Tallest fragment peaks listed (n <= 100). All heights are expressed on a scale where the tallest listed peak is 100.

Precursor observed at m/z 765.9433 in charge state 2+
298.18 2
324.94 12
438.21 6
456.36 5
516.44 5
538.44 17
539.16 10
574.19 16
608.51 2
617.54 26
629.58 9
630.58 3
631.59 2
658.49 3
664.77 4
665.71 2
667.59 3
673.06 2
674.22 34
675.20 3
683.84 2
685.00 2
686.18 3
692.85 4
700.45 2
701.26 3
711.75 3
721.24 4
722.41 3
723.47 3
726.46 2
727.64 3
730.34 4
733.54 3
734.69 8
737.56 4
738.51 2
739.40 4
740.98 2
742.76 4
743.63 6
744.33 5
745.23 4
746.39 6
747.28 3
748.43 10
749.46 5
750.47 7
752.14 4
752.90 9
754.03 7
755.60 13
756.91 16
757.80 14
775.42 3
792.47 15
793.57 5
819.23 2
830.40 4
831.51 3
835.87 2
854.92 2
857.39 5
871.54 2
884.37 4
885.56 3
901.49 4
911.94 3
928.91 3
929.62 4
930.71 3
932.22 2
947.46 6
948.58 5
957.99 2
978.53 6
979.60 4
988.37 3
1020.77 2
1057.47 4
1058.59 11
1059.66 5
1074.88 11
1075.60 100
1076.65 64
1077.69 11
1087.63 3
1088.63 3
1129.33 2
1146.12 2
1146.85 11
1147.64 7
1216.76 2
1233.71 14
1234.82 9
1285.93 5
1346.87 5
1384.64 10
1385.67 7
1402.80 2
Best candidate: ALLSAPWYLNRVK (high)
Bond coverage: 9 of 12
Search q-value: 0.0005
Organism: Mus musculus
Precursor neutral mass: 1529.872 Da
Fragment annotation: 298.18 b3, 438.21 b5-H2O, 456.36 b5, 516.44 y4, 538.44 y8²⁺, 574.19 y9²⁺, 617.54 y10²⁺, 629.58 y5, 630.58 y5 13C, 674.22 y11²⁺, 739.40 b7, 756.91 parent-H2O²⁺, 775.42 y6-NH3, 792.47 y6, 793.57 y6 13C, 978.53 y7, 979.60 y7 13C, 1058.59 y8-NH3, 1059.66 y8-NH3 13C, 1075.60 y8, 1076.65 y8 13C, 1146.85 y9, 1216.76 y10-NH3, 1233.71 y10, 1234.82 y10 13C, 1346.87 y11, 1384.64 b12, 1385.67 b12 13C

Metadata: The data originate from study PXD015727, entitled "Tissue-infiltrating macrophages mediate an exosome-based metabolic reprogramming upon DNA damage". Sample species: Mus musculus. Digestion of the proteins employed trypsin. Acquisition was done on LTQ Orbitrap. Expect fragment mass errors of up to 0.5 m/z.